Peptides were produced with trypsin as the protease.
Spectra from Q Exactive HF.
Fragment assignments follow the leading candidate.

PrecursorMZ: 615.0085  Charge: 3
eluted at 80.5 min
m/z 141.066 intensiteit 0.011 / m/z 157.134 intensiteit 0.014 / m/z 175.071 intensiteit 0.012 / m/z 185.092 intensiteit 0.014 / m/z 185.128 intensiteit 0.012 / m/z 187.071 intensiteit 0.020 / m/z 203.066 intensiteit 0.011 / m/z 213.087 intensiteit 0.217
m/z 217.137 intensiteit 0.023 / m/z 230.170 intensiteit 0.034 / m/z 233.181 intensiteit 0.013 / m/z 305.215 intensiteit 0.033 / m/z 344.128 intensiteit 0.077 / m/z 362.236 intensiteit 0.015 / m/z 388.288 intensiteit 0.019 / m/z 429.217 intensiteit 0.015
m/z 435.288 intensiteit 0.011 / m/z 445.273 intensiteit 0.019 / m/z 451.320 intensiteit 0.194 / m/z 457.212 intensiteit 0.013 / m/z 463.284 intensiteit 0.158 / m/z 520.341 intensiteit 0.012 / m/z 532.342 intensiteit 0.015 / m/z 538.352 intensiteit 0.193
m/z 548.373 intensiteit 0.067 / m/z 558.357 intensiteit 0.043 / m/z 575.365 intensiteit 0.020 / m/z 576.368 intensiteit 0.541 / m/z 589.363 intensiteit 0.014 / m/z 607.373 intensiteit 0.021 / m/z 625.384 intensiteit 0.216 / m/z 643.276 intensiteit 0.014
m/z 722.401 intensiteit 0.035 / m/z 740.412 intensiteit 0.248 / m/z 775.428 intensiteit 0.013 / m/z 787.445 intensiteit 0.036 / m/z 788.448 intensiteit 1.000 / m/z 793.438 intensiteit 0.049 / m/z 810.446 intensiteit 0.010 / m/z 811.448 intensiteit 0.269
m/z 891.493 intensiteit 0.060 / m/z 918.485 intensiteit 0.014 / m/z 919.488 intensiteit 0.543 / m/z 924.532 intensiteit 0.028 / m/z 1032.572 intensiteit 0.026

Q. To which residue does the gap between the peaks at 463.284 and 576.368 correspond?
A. The separation is 113.084, consistent with leucine or isoleucine (L/I) at residue mass 113.084.

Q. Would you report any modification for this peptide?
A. Yes, the peptide bears a TMTpro tag on the N-terminus and a TMTpro tag on K12.

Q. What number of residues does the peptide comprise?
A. 12 residues.

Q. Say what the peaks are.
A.
- 451.32: y1
- 538.35: y2
- 625.38: y3
- 740.41: y4
- 811.45: y5
- 924.53: y6
- 362.24: b1
- 463.28: b2
- 576.37: b3
- 788.45: b5
- 919.49: b6
- 1032.57: b7
- 520.34: y2-H2O
- 607.37: y3-H2O
- 722.40: y4-H2O
- 793.44: y5-H2O
- 445.27: b2-H2O
- 558.36: b3-H2O
- 435.29: a2
- 548.37: a3
- 891.49: a6
- 157.13: internal-IA-CO
- 175.07: internal-SS
- 185.09: internal-PD-CO
- 185.13: internal-IA
- 187.07: internal-AD
- 203.07: internal-DS
- 213.09: internal-PD
- 344.13: internal-PDM
- 457.21: internal-IPDM
- 643.28: internal-PDMIAD
- 305.22: tag ion

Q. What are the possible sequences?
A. (+304.21)-GTIPDMIADSSK(+304.21)
Posterior probability: 99%

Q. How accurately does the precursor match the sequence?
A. The m/z should be 615.0091 in theory, so the error is -0.9 ppm.

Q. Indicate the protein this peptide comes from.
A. NEDD8-activating enzyme E1 regulatory subunit (Nae1, A1L122), residues 327 to 338.

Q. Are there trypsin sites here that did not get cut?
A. No site was missed.